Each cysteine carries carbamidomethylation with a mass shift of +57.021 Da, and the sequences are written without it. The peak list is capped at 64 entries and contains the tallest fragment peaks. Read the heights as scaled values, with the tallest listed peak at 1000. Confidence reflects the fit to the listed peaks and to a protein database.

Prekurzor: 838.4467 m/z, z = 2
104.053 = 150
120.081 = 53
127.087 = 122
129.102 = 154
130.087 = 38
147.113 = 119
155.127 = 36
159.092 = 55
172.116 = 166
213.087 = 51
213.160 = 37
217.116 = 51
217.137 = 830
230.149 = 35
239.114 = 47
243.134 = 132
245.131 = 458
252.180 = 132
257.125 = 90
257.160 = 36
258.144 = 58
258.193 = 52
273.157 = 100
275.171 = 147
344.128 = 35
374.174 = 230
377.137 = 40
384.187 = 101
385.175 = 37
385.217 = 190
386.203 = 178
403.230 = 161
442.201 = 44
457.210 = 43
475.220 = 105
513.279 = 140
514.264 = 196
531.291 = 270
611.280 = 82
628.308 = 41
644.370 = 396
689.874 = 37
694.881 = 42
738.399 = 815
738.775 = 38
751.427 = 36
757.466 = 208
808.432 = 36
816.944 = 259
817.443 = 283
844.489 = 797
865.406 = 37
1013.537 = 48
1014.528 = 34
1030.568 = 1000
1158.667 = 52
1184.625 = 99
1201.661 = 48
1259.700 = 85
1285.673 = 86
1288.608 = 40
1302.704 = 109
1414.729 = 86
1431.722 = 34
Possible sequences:
#1 MLETK[Carbamyl]WSLLQQQK: secure
PTMs: carbamylation on K5; Explained intensity: 66%; Bond coverage: 10 of 12; Stretches of unproven order: M1-L2, S7-L8
Peaks accounted for: 1030.568 y8+ | 217.137 a2+ | 844.489 y7+ | 245.131 b2+ | 644.370 y5+ | 531.291 y4+ | 374.174 b3+ | 514.264 y4-NH3+ | 385.217 y3-H2O+ | 386.203 y3-NH3+ | 403.230 y3+ | 129.102 y1-H2O+ | 104.053 imm M | 275.171 y2+ | 513.279 y4-H2O+ | 243.134 internal LE | 147.113 y1+ | 1302.704 y10+ | 475.220 b4+ | 273.157 internal TK[Carbamyl] | 257.125 internal QQ | 1414.729 y11-NH3+ | 258.144 y2-NH3+ | 159.092 imm W | 1201.661 y9+ | 1013.537 y8-NH3+ | 457.210 b4-H2O+ | 628.308 b5-H2O+ | 130.087 y1-NH3+ | 257.160 y2-H2O+

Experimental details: Taxon: Homo sapiens. Sample conditions: material: UPS1 protein standard spike-in; dose: 600 fmol UPS1; method: Q Exactive shotgun LC-MS/MS. For digestion, trypsin was used. Fragmentation technique: HCD.